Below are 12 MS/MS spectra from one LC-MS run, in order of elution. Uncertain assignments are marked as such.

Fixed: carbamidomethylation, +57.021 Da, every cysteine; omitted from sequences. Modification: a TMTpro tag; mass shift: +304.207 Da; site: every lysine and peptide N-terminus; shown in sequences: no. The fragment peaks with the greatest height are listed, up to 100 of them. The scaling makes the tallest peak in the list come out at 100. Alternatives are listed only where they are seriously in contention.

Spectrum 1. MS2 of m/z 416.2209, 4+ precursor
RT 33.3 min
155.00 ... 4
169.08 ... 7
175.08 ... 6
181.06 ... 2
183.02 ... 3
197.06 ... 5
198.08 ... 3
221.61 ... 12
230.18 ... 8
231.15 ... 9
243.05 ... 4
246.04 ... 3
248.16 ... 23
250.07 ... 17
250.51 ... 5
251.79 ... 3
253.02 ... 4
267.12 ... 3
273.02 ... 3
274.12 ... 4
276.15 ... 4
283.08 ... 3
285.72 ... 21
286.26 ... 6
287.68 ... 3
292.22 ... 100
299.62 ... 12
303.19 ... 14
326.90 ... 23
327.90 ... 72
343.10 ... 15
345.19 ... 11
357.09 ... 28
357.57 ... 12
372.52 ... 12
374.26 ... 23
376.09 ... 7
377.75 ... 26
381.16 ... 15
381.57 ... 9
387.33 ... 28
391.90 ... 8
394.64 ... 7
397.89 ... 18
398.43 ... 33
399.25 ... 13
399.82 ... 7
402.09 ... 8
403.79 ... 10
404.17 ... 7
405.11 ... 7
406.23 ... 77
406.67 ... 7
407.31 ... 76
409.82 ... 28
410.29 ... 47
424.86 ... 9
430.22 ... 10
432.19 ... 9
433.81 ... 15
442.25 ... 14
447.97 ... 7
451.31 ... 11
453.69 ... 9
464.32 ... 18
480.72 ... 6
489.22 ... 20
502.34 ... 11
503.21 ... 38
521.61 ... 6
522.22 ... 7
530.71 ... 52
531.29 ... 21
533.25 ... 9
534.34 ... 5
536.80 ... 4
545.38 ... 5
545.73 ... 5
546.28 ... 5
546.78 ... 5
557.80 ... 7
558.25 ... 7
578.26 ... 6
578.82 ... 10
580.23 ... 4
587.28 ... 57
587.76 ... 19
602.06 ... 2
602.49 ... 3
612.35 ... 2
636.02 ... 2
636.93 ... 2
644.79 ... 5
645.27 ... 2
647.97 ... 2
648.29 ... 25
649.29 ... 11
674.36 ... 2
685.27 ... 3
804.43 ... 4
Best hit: unknown
Observed mass: 1660.854 Da

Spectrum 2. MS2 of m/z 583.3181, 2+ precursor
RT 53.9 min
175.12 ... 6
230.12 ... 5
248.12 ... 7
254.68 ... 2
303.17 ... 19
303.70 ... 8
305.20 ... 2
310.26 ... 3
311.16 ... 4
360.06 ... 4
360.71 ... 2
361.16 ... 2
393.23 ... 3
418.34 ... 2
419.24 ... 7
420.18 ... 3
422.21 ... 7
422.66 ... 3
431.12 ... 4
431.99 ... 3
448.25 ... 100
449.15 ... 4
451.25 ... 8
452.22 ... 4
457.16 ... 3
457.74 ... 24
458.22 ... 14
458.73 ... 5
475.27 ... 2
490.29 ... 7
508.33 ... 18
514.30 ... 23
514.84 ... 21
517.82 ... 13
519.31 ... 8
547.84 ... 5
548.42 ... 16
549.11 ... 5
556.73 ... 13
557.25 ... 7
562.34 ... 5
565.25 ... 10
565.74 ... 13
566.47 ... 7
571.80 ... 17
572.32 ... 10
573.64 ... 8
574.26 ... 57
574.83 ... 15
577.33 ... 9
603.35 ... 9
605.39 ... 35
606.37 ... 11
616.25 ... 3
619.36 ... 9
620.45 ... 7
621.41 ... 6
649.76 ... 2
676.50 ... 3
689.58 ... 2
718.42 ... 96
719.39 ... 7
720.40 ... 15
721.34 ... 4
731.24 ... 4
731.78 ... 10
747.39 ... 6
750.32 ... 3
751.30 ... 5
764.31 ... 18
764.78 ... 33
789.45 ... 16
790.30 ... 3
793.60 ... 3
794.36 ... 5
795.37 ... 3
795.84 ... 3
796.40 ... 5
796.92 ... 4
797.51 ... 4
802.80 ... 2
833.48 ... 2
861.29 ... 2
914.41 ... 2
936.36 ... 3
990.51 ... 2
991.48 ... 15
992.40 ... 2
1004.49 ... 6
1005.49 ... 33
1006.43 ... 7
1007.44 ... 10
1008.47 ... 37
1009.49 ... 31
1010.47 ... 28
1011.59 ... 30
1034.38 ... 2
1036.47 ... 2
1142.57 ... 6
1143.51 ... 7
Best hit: SRAGADER
Estimated probability: 30%
Runners-up: NADALAMR (prob. 15%)
More than one sequence is compatible with the scan.
Observed mass: 1164.622 Da
Marked peaks for the leading candidate:
| m/z | ion |
|---|---|
| 175.12 | y1 |
| 419.24 | y3 |
| 420.18 | y3 isotope |
| 490.29 | y4 |
| 548.42 | b2 |
| 574.26 | precursor-H2O++ |
| 619.36 | b3 |
| 676.50 | b4 |
| 747.39 | b5 |
| 991.48 | b7 |
| 992.40 | b7 isotope |

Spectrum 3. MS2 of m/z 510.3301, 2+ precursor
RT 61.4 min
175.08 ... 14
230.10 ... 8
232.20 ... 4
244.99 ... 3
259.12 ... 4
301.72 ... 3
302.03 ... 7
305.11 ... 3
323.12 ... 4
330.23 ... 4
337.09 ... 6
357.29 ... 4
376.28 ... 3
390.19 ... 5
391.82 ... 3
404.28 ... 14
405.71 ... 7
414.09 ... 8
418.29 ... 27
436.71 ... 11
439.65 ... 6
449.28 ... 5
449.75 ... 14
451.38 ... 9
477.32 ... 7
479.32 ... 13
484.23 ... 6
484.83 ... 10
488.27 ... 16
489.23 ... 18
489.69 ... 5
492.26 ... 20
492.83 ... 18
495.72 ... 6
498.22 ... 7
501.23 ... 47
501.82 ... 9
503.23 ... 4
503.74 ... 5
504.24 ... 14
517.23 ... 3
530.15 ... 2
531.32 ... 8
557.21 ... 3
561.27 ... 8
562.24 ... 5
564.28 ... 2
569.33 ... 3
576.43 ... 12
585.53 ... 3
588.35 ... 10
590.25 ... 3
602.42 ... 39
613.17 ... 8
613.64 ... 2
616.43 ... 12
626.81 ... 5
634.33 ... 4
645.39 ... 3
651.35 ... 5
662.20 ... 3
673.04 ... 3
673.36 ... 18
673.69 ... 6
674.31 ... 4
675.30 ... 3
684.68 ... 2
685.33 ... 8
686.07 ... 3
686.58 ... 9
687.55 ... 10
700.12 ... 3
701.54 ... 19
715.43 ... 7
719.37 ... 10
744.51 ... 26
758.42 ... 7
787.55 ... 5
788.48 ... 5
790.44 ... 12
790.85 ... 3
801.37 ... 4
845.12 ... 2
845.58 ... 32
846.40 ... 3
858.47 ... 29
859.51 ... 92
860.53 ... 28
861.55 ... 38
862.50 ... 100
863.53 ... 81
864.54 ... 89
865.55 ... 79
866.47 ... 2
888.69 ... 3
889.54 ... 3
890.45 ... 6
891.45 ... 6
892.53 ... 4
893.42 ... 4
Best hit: LLAAATR
Estimated probability: 30%
Runners-up: ILGLSGR (prob. 25%)
More than one sequence is compatible with the scan.
Observed mass: 1018.646 Da
Marked peaks for the leading candidate:
| m/z | ion |
|---|---|
| 175.08 | y1 |
| 259.12 | y2-NH3 |
| 418.29 | b1 or y4 |
| 489.23 | y5 |
| 501.23 | precursor-H2O++ |
| 531.32 | b2 |
| 602.42 | b3 or y6 |
| 673.36 | b4 |
| 744.51 | b5 |
| 845.58 | b6 |
| 846.40 | b6 isotope |

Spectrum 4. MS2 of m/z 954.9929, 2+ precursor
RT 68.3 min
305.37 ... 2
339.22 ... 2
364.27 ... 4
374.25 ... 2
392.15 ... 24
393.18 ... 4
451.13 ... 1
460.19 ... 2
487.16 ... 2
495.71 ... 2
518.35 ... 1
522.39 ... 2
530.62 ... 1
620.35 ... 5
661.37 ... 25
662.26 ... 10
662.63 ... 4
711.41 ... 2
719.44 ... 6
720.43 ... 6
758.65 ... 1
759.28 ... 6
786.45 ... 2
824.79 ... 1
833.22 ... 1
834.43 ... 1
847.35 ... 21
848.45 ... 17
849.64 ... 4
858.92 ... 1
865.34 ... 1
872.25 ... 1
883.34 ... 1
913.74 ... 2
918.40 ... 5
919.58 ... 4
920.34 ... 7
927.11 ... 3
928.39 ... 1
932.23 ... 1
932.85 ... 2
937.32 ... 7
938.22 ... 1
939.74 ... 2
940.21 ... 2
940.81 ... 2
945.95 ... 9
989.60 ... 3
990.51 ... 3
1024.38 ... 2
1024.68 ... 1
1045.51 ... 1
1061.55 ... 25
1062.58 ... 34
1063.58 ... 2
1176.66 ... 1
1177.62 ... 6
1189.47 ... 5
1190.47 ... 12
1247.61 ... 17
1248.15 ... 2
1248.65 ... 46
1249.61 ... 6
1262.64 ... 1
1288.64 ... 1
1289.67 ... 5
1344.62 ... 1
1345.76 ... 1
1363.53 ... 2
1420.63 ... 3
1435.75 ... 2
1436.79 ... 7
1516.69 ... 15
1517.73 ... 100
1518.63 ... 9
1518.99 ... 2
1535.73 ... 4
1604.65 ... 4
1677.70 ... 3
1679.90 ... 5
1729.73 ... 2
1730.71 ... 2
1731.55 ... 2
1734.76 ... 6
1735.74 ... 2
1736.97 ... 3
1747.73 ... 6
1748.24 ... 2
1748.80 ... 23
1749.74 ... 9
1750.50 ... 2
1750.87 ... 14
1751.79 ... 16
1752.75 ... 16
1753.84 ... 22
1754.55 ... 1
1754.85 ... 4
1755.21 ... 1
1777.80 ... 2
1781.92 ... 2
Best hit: SPGDADAAAEVFVQAR at M+1
Estimated probability: 90%
Runners-up: -
Formula: C76[13C]7H131N21[15N]2O28 | Observed mass: 1907.971 Da (M+1 peak)
Marked peaks:
| m/z | ion |
|---|---|
| 364.27 | a1 |
| 392.15 | b1 |
| 393.18 | b1 isotope |
| 495.71 | y9++ |
| 620.35 | y5 |
| 661.37 | b4 |
| 662.26 | b4 isotope |
| 719.44 | y6 |
| 847.35 | b6 |
| 848.45 | y7 |
| 849.64 | y7 isotope |
| 918.40 | b7 |
| 989.60 | b8 |
| 1061.55 | y10 |
| 1189.47 | b10 |
| 1247.61 | y12 |
| 1288.64 | b11 |
| 1516.69 | y15 |
| 1517.73 | b13-NH3 |
| 1518.63 | b13-NH3 isotope |

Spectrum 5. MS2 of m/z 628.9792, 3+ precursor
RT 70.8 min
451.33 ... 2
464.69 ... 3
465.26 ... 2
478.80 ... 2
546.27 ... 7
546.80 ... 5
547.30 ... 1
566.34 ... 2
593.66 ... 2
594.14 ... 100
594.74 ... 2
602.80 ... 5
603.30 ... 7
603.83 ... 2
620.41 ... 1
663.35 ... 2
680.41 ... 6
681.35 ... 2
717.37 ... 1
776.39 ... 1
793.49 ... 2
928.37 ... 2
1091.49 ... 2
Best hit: unidentified
Observed mass: 1883.916 Da

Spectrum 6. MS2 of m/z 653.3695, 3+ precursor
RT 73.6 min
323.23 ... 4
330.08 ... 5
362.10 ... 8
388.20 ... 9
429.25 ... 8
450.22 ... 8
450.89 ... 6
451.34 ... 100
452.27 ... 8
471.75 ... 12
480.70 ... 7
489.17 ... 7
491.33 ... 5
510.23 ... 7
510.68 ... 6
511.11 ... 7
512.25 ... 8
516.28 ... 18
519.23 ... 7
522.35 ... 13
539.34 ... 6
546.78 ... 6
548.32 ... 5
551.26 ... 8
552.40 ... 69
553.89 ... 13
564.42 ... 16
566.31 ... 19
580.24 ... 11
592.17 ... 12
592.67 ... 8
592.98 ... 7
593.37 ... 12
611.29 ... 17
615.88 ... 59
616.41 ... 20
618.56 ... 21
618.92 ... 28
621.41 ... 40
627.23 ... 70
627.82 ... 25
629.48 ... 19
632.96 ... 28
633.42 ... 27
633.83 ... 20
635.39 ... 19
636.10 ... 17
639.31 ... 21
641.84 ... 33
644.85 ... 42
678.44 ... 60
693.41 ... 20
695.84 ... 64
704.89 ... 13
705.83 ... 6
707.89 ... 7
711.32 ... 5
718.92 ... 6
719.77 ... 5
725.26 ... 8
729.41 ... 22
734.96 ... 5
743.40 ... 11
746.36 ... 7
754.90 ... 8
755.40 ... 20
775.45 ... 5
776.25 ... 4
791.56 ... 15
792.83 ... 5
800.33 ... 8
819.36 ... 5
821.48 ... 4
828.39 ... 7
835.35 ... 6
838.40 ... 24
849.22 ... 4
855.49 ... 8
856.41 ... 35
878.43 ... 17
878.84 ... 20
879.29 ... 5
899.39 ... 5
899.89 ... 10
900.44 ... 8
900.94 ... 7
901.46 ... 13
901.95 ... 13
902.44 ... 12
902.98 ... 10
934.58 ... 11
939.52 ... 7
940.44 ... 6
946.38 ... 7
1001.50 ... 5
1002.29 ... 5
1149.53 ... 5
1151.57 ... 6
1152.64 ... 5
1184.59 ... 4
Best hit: no reliable match
Observed mass: 1957.087 Da

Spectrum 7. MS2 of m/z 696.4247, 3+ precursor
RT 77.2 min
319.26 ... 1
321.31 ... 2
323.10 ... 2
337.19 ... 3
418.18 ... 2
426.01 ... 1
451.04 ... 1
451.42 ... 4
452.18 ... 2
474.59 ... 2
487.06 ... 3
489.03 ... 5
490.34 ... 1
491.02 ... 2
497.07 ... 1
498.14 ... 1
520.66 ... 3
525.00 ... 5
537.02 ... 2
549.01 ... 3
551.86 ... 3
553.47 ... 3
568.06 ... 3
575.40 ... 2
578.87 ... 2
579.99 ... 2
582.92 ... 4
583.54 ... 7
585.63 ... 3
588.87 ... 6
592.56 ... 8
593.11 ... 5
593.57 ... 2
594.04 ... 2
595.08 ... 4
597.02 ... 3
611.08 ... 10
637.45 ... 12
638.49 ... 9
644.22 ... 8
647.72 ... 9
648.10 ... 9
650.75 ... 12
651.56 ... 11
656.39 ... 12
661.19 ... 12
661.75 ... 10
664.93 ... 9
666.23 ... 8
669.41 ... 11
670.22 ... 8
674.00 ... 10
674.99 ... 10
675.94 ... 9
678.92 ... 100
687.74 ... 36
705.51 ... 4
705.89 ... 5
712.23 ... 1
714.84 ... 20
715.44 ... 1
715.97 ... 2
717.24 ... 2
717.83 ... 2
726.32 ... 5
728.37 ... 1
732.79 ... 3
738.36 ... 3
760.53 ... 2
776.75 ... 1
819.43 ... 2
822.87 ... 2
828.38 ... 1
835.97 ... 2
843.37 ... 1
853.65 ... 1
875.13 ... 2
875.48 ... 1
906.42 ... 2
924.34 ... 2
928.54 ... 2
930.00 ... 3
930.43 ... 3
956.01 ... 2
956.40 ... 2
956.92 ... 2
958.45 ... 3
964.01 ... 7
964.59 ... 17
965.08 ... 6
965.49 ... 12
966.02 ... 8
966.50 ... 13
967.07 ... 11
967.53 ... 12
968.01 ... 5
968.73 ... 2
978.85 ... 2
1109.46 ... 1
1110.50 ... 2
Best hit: unidentified
Observed mass: 2086.252 Da

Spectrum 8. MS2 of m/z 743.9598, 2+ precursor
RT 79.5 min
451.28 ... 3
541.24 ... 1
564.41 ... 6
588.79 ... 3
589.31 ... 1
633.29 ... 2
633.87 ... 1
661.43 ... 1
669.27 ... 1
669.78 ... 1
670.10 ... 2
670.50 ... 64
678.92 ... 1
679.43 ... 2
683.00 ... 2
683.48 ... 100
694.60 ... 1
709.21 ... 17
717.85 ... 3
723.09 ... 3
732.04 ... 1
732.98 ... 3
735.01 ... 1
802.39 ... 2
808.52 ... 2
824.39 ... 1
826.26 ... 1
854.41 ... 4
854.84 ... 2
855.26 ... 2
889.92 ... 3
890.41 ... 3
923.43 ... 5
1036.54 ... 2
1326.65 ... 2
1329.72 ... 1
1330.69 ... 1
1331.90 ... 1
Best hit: ATALDFIK
Estimated probability: 45%
Runners-up: -
Observed mass: 1485.905 Da
Marked peaks:
| m/z | ion |
|---|---|
| 451.28 | y1 |
| 564.41 | y2 |
| 923.43 | b6 |

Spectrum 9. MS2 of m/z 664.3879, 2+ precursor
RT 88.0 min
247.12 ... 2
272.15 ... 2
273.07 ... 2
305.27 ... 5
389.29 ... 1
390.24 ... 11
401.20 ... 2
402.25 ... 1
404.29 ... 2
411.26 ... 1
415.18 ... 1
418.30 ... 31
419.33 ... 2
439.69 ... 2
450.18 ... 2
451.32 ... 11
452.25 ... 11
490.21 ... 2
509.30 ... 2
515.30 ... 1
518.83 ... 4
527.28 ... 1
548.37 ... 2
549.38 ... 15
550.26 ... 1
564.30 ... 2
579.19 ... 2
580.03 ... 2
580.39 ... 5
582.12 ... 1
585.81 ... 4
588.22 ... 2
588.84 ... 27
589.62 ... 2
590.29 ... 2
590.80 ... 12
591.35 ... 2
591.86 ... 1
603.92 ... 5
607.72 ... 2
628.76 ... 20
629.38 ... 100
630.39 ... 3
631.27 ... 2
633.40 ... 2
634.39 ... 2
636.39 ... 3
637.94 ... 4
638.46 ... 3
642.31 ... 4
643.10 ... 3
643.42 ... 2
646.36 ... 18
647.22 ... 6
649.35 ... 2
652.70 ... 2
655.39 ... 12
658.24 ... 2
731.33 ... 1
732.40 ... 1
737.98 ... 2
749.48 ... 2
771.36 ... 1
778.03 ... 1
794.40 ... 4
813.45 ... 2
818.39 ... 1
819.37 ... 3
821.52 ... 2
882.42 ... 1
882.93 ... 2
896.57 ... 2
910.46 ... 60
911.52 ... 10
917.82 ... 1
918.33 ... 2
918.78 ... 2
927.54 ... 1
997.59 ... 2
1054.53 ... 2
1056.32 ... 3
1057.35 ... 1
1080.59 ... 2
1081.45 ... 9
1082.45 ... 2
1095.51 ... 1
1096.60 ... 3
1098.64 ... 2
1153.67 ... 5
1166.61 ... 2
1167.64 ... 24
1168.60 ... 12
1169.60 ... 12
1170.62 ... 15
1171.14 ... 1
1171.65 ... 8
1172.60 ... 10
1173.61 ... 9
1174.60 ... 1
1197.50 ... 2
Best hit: LPFSFTGVR
Estimated probability: 85%
Runners-up: -
Formula: C57[13C]7H99N13[15N]2O15 | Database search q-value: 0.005 | From protein: Malonyl CoA-acyl carrier protein transacylase (KY5_7334, A0A291QLB3) | Observed mass: 1326.761 Da
Marked peaks:
| m/z | ion |
|---|---|
| 390.24 | a1 |
| 418.30 | b1 |
| 419.33 | b1 isotope |
| 579.19 | y5 |
| 655.39 | precursor-H2O++ |
| 749.48 | b4 |
| 813.45 | y7 |
| 896.57 | b5 |
| 910.46 | y8 |
| 911.52 | y8 isotope |
| 997.59 | b6 |
| 1054.53 | b7 |
| 1153.67 | b8 |

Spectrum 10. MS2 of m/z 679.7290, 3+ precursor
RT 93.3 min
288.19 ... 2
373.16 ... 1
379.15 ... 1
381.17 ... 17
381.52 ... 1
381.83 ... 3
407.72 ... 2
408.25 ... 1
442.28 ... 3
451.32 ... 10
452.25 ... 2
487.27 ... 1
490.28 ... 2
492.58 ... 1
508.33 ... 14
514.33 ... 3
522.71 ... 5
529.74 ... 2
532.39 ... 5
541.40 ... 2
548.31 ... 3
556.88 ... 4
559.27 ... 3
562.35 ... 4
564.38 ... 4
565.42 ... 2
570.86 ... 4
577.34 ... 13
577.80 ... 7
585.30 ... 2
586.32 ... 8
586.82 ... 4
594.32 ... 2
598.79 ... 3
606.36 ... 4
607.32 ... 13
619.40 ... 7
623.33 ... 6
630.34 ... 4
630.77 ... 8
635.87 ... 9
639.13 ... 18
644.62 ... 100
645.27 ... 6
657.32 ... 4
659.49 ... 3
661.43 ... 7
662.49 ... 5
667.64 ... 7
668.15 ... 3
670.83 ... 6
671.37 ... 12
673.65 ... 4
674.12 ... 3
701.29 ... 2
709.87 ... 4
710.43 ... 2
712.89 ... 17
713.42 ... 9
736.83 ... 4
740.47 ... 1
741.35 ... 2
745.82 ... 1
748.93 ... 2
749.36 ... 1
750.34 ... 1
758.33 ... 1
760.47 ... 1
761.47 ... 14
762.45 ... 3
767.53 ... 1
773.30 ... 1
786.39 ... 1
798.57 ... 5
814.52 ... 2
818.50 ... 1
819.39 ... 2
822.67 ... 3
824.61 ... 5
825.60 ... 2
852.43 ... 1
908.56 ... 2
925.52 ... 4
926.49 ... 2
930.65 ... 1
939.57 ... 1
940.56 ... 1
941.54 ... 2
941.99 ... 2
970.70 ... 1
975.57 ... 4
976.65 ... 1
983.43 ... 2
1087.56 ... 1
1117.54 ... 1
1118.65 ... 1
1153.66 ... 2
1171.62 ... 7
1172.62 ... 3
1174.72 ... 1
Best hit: CGPLPPGAVRALGAGLAR
Estimated probability: 30%
Runners-up: -
Observed mass: 2036.165 Da
Marked peaks:
| m/z | ion |
|---|---|
| 577.34 | b9++ |
| 619.40 | b3 |
| 644.62 | y14-H2O++ |
| 657.32 | y7 |
| 1153.66 | b9 |

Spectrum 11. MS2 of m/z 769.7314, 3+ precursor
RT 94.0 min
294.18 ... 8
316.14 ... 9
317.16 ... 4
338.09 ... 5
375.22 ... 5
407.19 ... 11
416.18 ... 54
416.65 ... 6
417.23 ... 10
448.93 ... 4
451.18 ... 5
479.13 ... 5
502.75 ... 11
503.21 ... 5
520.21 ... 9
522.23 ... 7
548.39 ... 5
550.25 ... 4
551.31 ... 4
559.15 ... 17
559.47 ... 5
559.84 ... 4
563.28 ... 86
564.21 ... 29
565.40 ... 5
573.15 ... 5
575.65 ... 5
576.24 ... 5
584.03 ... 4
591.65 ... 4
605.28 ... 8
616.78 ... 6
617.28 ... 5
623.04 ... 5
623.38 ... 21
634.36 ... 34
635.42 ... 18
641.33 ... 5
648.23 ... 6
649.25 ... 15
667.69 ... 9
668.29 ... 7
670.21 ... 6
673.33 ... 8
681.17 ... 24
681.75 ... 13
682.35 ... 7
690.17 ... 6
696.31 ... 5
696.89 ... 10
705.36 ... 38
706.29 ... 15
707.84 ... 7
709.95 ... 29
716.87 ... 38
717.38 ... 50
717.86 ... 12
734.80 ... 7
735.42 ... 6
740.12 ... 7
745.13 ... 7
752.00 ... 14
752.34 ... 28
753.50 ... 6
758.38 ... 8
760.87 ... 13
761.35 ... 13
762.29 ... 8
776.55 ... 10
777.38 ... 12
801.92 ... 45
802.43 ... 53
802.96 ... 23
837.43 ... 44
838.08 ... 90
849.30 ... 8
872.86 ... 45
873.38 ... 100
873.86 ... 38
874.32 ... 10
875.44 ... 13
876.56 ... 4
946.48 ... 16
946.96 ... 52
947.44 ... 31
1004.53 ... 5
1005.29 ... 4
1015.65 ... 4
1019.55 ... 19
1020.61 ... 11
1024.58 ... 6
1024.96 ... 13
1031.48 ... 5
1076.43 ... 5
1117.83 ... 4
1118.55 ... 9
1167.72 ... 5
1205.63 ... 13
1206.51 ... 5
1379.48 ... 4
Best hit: EIGDDVALDEAVAAAFPGSR
Estimated probability: 90%
Runners-up: -
Formula: C94[13C]7H160N24[15N]2O35 | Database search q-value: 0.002 | From protein: Putative RecF protein (KY5_1621, A0A291Q4L9) | Observed mass: 2306.172 Da
Marked peaks:
| m/z | ion |
|---|---|
| 416.18 | y4 |
| 502.75 | b7++ |
| 563.28 | y5 |
| 564.21 | y5 isotope |
| 634.36 | y6 |
| 635.42 | y6 isotope |
| 681.75 | b10++ |
| 705.36 | y7 |
| 706.29 | y7 isotope |
| 707.84 | b11-H2O++ |
| 716.87 | b11++ |
| 758.38 | y8-H2O |
| 801.92 | b13++ |
| 837.43 | b14++ |
| 873.38 | b15++ |
| 875.44 | y9 |
| 876.56 | y9 isotope |
| 946.48 | y10 |
| 946.96 | b16++ |
| 1004.53 | b7 |

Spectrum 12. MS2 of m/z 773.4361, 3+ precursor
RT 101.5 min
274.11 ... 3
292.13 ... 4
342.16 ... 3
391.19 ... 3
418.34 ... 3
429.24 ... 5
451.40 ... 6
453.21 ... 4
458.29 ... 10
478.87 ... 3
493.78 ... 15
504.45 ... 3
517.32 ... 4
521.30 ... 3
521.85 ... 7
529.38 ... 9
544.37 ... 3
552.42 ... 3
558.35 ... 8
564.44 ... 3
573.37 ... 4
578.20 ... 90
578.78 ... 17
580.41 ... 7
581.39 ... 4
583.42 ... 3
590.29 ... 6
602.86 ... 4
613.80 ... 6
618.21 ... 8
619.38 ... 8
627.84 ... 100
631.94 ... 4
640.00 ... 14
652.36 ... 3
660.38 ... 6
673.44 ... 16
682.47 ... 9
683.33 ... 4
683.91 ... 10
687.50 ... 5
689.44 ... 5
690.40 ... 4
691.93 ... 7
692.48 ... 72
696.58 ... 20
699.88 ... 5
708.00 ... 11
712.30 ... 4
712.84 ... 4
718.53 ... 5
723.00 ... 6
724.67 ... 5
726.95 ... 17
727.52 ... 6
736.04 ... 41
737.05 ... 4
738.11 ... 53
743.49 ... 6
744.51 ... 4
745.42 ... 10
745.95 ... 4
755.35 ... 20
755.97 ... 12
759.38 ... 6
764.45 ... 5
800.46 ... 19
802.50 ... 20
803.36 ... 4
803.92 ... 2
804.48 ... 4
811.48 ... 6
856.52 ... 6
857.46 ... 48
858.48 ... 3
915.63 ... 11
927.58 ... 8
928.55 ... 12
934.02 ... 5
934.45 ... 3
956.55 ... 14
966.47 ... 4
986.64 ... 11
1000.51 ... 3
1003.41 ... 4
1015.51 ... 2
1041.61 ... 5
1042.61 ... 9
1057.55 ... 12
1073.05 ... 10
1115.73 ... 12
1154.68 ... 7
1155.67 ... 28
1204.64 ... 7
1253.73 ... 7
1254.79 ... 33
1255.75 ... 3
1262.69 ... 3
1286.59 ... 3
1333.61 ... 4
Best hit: no reliable match
Observed mass: 2317.286 Da

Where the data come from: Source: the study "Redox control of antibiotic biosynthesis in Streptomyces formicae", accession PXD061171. Organism: Streptomyces formicae. Conditions of this sample: material: whole-cell biomass; medium: SFM agar; time: 5 days growth. Digestion protease: trypsin. Mass spectrometer: Orbitrap Eclipse. Fragmentation method: CID. Fragments were measured at unit resolution, so match them within 0.5 m/z.